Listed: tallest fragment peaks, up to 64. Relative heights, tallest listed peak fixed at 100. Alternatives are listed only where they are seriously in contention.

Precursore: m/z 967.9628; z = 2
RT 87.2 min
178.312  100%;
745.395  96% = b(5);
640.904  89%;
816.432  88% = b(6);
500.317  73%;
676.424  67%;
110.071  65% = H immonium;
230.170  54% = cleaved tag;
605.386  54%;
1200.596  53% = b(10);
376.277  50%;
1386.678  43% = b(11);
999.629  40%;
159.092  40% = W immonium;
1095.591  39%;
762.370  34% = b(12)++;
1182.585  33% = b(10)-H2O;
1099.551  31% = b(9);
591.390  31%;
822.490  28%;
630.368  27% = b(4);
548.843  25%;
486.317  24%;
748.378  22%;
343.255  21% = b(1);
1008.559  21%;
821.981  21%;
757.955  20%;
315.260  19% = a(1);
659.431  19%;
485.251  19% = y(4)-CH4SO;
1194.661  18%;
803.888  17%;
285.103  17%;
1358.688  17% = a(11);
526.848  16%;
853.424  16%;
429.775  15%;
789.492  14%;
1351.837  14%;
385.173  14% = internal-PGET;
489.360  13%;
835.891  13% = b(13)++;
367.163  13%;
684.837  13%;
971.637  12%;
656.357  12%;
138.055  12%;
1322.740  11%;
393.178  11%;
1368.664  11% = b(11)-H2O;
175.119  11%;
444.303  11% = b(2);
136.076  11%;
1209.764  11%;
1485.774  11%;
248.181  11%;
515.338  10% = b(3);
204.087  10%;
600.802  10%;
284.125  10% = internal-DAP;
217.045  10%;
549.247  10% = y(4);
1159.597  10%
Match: [TMT6plex]-ITADDAPGETWHM[Oxidation]VF
Conf.: firm
PTMs: a TMT 6/10/11-plex tag on the N-terminus and oxidation on M13
Chemical formula: C84[13C]4H128N19[15N]O27S
Calculated monoisotopic mass: 1933.9083 Da
Precursor error: +1.4 ppm
Matched intensity: 41%
Bonds covered: 11 of 14
Observed mass: 1933.911 Da
Peptide ends: one end was not made by the enzyme

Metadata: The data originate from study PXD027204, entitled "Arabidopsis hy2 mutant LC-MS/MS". Derived from Arabidopsis thaliana. The sample: strain: Col-4; material: seedlings; genotype: wild type; medium: half-strength Murashige and Skoog, 1% sucrose, agar; fraction: 5. Proteins were proteolysed with trypsin. Setup: Orbitrap Fusion Lumos, HCD.